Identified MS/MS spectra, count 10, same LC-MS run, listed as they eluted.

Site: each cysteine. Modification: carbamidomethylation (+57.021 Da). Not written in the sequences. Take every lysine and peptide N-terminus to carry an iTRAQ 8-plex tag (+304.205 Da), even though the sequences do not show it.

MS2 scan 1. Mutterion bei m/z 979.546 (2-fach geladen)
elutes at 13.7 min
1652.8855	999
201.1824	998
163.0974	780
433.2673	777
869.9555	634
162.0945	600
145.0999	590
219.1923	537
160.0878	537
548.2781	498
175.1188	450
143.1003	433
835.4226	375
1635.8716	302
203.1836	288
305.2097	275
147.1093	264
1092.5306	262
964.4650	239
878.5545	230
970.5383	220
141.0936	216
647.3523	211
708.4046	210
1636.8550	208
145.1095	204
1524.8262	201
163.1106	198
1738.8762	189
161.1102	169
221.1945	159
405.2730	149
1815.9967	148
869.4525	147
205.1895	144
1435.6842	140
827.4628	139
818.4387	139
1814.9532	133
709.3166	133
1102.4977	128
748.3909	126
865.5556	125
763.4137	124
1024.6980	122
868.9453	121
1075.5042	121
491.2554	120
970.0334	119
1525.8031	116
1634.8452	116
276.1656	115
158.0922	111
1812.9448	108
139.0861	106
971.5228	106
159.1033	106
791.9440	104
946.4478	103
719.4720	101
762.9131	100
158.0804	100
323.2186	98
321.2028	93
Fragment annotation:
| m/z | ion |
|---|---|
| 433.27 | b1 |
| 548.28 | y6 |
| 175.12 | y1 |
| 835.42 | y9 |
| 305.21 | cleaved tag |
| 1092.53 | y11 |
| 964.47 | y10 |
| 970.54 | prec-17^2 |
| 647.35 | y7 |
| 1524.83 | y12 |
| 405.27 | a1 |
| 748.39 | y8 |
| 865.56 | b2 |
| 763.41 | y12^2 13C |
| 1075.50 | y11-17 |
| 491.26 | y5 |
| 970.03 | prec-18^2 |
| 276.17 | y2 |
| 158.09 | y1-17 |
| 946.45 | y10-18 |
| 762.91 | y12^2 |
Candidate peptides:
#1 QKQESTVGGGTTR as its M+1 isotope (confident, 99%)
Bond coverage: 10 of 12

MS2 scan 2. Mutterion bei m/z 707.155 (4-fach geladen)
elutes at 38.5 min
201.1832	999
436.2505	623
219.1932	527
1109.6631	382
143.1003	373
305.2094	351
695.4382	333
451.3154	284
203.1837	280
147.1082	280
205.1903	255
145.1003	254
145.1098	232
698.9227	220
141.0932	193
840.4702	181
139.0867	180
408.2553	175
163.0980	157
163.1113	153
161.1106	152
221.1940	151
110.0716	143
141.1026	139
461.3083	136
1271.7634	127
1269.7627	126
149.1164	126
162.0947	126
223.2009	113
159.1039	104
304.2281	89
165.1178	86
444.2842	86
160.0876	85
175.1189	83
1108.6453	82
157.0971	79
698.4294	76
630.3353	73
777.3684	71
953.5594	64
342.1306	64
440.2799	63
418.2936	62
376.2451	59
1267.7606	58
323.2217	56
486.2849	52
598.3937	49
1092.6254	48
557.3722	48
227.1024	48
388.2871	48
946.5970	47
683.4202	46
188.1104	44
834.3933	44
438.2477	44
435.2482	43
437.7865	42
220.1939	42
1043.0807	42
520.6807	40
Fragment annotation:
| m/z | ion |
|---|---|
| 436.25 | b1 |
| 305.21 | cleaved tag |
| 695.44 | y3 |
| 451.32 | y1 |
| 408.26 | a1 |
| 777.37 | b4 |
| 834.39 | b5 |
| 520.68 | y5^3 |
Candidate peptides:
#1 MPEDGLSDDKKPFK as its M+2 isotope (confident, 99%)
Bond coverage: 6 of 13

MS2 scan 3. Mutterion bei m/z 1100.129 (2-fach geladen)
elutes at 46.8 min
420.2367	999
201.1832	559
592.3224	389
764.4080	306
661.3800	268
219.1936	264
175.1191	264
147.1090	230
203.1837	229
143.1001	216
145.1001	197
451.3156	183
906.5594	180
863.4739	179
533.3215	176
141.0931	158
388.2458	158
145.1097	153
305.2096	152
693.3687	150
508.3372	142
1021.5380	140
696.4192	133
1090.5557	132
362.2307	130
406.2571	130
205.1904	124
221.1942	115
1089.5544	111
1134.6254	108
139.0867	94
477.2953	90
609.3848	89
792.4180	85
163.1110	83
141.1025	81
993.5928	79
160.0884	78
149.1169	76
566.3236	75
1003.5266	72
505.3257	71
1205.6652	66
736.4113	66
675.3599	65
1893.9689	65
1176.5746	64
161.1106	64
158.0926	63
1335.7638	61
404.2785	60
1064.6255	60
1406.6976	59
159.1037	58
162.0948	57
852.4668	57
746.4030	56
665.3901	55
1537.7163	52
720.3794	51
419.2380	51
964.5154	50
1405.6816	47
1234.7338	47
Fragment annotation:
| m/z | ion |
|---|---|
| 592.32 | b3 |
| 764.41 | b5 |
| 451.32 | y1 |
| 906.56 | y6 |
| 863.47 | b6 |
| 305.21 | cleaved tag |
| 693.37 | b4 |
| 508.34 | y2 |
| 1021.54 | b8 |
| 696.42 | y4 |
| 406.26 | b1 |
| 1134.63 | b9 |
| 477.30 | b2 |
| 609.38 | y3 |
| 993.59 | y7 |
| 1003.53 | b8-18 |
| 1205.67 | b10 |
| 736.41 | a5 |
| 675.36 | b4-18 |
| 1335.76 | y11 |
| 1064.63 | y8 |
| 852.47 | y15-18^2 |
| 746.40 | b5-18 |
| 964.52 | b7 |
| 1234.73 | y10 |
Candidate peptides:
#1 TADTAVTGLASPLSTGK as its M+1 isotope (confident, 99%)
Bond coverage: 15 of 16

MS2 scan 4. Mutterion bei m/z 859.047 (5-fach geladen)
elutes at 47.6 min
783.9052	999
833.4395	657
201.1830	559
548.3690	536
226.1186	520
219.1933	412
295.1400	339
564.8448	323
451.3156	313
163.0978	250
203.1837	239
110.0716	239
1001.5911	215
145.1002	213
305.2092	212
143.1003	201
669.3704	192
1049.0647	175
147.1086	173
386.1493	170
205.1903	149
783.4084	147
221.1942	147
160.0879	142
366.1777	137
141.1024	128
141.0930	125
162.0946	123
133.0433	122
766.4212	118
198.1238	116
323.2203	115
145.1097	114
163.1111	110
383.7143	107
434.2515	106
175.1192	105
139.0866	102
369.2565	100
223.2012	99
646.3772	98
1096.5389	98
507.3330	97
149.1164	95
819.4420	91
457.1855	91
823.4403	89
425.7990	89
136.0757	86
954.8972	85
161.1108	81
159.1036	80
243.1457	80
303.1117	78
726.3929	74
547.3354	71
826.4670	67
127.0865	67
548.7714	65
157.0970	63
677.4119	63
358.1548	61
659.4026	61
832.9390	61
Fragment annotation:
| m/z | ion |
|---|---|
| 783.91 | b7^2 |
| 833.44 | b8^2 |
| 548.37 | y2 |
| 564.84 | b4^2 |
| 451.32 | y1 |
| 1001.59 | y6 |
| 305.21 | cleaved tag |
| 1049.06 | y13^2 |
| 386.15 | internal PQC |
| 133.04 | imm(C(cam)) |
| 369.26 | b1^2 |
| 646.38 | b5^2 |
| 507.33 | b3^2 |
| 457.19 | internal PQCA |
| 425.80 | b2^2 |
| 136.08 | imm(Y) |
| 303.11 | internal CAA |
| 726.39 | b6^2 |
| 677.41 | y3 |
| 659.40 | y3-18 |
Candidate peptides:
#1 KLYDYCDVPQCAAPSFDCGKPQVEPK as its M+2 isotope (fairly confident, 95%)
Bond coverage: 13 of 25

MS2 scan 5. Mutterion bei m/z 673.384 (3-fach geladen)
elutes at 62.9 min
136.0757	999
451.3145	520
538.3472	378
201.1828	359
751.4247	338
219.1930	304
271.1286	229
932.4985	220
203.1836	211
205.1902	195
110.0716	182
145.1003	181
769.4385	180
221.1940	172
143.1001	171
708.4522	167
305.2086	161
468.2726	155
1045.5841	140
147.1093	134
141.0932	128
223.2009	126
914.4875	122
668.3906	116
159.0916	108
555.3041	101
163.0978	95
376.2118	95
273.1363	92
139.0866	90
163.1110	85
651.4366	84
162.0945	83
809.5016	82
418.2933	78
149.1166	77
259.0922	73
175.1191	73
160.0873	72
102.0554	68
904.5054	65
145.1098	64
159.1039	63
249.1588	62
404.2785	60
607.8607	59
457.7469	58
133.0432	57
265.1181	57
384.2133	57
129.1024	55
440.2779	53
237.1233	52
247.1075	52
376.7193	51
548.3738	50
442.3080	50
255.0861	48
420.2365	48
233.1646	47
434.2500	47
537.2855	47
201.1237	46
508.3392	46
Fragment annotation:
| m/z | ion |
|---|---|
| 136.08 | imm(Y) |
| 451.31 | y1 |
| 538.35 | y2 |
| 751.42 | b4-18 |
| 932.50 | b5 |
| 769.44 | b4 |
| 708.45 | y4 |
| 305.21 | cleaved tag |
| 468.27 | b1 |
| 1045.58 | b6 |
| 914.49 | b5-18 |
| 668.39 | b3 |
| 555.30 | b2 |
| 651.44 | y3 |
| 809.50 | y5 |
| 904.51 | a5 |
| 265.12 | internal TY |
| 440.28 | a1 |
| 237.12 | internal TY-28 |
| 247.11 | internal TY-18 |
| 201.12 | internal SL |
Candidate peptides:
#1 YSLTYIYTGLSK as its M+1 isotope (confident, 99%)
Bond coverage: 11 of 11

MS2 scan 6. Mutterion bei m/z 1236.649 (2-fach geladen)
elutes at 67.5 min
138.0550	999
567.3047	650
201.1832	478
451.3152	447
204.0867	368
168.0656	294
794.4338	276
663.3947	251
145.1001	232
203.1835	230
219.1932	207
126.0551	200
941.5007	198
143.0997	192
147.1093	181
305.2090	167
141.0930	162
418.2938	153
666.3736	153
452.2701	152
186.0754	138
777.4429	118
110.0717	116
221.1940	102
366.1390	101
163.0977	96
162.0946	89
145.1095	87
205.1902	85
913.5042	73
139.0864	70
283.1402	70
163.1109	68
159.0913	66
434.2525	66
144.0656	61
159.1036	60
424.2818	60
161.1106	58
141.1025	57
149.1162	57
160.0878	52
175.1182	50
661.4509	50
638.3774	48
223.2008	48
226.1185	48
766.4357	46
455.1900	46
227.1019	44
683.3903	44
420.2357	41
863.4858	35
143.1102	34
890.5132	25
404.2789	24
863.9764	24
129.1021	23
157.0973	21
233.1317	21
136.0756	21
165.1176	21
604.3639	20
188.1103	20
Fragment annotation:
| m/z | ion |
|---|---|
| 567.30 | b2 |
| 451.32 | y1 |
| 794.43 | b4 |
| 663.39 | y3 |
| 941.50 | b5 |
| 305.21 | cleaved tag |
| 666.37 | b3 |
| 777.44 | y4 |
| 913.50 | a5 |
| 159.09 | imm(W) |
| 424.28 | a1 |
| 638.38 | a3 |
| 766.44 | a4 |
| 455.19 | internal PENN |
| 890.51 | y5 |
Candidate peptides:
#1 FDVQFPENNWINPDK as its M+1 isotope (fairly confident, 95%)
Bond coverage: 8 of 14

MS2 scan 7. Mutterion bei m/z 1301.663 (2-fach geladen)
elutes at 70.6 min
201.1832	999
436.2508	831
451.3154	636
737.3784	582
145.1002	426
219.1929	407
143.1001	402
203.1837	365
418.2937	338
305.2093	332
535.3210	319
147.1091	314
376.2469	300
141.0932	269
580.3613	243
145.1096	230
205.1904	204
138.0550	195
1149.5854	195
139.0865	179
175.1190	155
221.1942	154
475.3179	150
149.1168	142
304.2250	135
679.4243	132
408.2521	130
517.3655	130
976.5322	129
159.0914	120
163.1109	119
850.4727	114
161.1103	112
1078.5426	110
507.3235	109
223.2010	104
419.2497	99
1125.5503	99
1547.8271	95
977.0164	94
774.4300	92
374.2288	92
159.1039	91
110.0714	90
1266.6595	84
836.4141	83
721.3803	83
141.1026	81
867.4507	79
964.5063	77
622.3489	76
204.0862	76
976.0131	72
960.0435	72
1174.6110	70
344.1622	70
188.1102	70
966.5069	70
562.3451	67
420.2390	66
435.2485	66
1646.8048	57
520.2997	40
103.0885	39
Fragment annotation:
| m/z | ion |
|---|---|
| 436.25 | b1 |
| 451.32 | y1 |
| 737.38 | b4 |
| 305.21 | cleaved tag |
| 535.32 | b2 |
| 580.36 | y2 |
| 1149.59 | b8 |
| 679.42 | y3 |
| 408.25 | a1 |
| 159.09 | imm(W) |
| 850.47 | b5 |
| 1078.54 | b7 |
| 507.32 | a2 |
| 1266.66 | y8 |
| 964.51 | b6 |
| 622.35 | b3 |
| 562.35 | y2-18 |
Candidate peptides:
#1 MVSDINNAWGCLEQVEK as its M+1 isotope (confident, 99%)
Bond coverage: 12 of 16

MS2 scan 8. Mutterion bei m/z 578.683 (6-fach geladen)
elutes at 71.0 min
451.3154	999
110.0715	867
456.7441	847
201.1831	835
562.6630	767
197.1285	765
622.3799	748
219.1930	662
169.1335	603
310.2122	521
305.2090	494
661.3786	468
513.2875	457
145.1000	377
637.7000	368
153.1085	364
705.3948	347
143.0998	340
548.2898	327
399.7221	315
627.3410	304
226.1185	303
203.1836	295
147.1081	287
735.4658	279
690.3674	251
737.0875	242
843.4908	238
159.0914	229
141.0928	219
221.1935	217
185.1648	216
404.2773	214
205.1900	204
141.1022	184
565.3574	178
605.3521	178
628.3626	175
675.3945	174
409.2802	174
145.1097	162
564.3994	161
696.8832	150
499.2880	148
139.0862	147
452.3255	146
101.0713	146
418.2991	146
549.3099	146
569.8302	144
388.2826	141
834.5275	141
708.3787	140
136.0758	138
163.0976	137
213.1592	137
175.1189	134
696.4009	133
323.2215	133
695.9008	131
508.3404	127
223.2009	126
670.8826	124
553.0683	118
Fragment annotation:
| m/z | ion |
|---|---|
| 451.32 | y1 |
| 110.07 | imm(H) |
| 456.74 | b5^2 |
| 562.66 | b9^3 |
| 197.13 | internal PV |
| 622.38 | y3 |
| 169.13 | internal PV-28 |
| 310.21 | internal IPV |
| 305.21 | cleaved tag |
| 661.38 | b3 |
| 513.29 | b6^2 |
| 637.70 | b11^3 |
| 548.29 | b2 |
| 399.72 | b4^2 |
| 627.34 | b8^2 |
| 226.12 | internal PQ |
| 735.47 | y4 |
| 737.09 | b14^3 |
| 843.49 | b9^2 |
| 185.16 | internal VL-28 |
| 565.36 | y2 |
| 605.35 | y3-17 |
| 675.39 | b12^3 |
| 409.28 | internal PVLV |
| 101.07 | imm(Q) |
| 569.83 | b7^2 |
| 834.53 | y5 |
| 213.16 | internal VL |
Candidate peptides:
#1 NELHNLLDKPQLQGIPVLVLGNK as its M+2 isotope (fairly confident, 90%)
#2 NELHNLLDKPQLQ(+0.98)GIPVLVLGNK as its M+1 isotope (doubtful, 5%)
Bond coverage: 16 of 22

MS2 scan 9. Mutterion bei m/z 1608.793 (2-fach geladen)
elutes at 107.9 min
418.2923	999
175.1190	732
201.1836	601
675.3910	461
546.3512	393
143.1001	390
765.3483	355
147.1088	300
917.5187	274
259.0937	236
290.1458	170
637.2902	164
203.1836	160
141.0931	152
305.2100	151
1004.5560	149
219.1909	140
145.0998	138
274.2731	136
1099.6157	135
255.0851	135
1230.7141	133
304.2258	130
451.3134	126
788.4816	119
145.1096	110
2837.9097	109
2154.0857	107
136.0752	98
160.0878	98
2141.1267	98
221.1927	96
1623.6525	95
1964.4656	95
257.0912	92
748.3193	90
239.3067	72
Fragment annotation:
| m/z | ion |
|---|---|
| 418.29 | b1 |
| 175.12 | y1 |
| 675.39 | b3 |
| 546.35 | b2 |
| 765.35 | y6 |
| 917.52 | b5 |
| 290.15 | y2 |
| 637.29 | y5 |
| 305.21 | cleaved tag |
| 1004.56 | b6 |
| 1099.62 | b7-18 |
| 1230.71 | b8 |
| 788.48 | b4 |
| 748.32 | y6-17 |
Candidate peptides:
#1 LQELESLIANLGTGDEM(+15.99)VTDQAFEDR as its M+2 isotope (fairly confident, 90%)
Bond coverage: 11 of 25

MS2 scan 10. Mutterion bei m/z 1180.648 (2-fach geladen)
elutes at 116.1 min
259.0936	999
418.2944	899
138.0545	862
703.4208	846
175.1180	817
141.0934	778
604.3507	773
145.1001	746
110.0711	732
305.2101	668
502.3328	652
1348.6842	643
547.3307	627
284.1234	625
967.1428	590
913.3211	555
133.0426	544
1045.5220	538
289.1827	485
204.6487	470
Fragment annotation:
| m/z | ion |
|---|---|
| 418.29 | b1 |
| 703.42 | b4 |
| 175.12 | y1 |
| 604.35 | b3 |
| 110.07 | imm(H) |
| 305.21 | cleaved tag |
| 502.33 | y4 |
| 547.33 | b2 |
| 1045.52 | y8 |
Candidate peptides:
#1 LEGVLAEVAQHYQDTLIR as its M+1 isotope (fairly confident, 90%)
Bond coverage: 7 of 17

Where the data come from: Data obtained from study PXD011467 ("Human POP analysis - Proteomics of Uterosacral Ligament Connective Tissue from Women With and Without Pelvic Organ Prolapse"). Taxon: Homo sapiens. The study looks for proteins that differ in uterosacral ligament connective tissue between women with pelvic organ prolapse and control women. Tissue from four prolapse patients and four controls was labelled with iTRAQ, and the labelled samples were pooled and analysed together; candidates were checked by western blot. Recorded for this sample: material: uterosacral ligament connective tissue. The protease here was trypsin. The peptides were measured on Q Exactive.